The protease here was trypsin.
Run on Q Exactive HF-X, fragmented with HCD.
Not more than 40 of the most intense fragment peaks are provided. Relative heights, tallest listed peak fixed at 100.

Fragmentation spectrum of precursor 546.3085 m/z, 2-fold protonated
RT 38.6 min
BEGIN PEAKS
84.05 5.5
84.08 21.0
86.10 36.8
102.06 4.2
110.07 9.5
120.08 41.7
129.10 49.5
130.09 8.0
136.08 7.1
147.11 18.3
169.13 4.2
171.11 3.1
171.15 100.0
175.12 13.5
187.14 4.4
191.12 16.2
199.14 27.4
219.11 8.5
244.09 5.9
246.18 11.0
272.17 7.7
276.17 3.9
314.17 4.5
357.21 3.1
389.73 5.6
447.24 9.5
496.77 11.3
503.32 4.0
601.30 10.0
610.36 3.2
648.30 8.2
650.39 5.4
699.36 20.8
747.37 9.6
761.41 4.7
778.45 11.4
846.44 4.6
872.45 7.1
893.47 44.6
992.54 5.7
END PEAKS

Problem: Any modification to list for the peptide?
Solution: No reportable modification.

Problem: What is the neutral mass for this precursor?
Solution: In daltons, 1090.602, from (m/z − 1.00728) × 2.

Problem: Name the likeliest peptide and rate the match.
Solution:
1) KDIDQVFVK (very likely)

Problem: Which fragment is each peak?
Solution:
| m/z | ion |
|---|---|
| 84.05 | Q-17 immonium |
| 84.08 | K-17 immonium |
| 86.10 | L/I immonium |
| 120.08 | F immonium |
| 129.10 | y1-18 |
| 130.09 | y1-17 |
| 147.11 | y1 |
| 246.18 | y2 |
| 357.21 | b3 |
| 699.36 | b6 |
| 846.44 | b7 |

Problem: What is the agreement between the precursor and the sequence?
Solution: Error in ppm: +0.2 (calculated m/z 546.3084).

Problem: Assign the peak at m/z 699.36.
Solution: The peak at m/z 699.36 is b6: the first 6 residues (KDIDQV), charge 1+.

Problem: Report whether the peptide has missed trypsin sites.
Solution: The enzyme failed to cut after K1, giving a count of 1.

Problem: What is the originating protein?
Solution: DNA-binding protein SMUBP-2 (IGHMBP2, P38935), residues 298 to 306.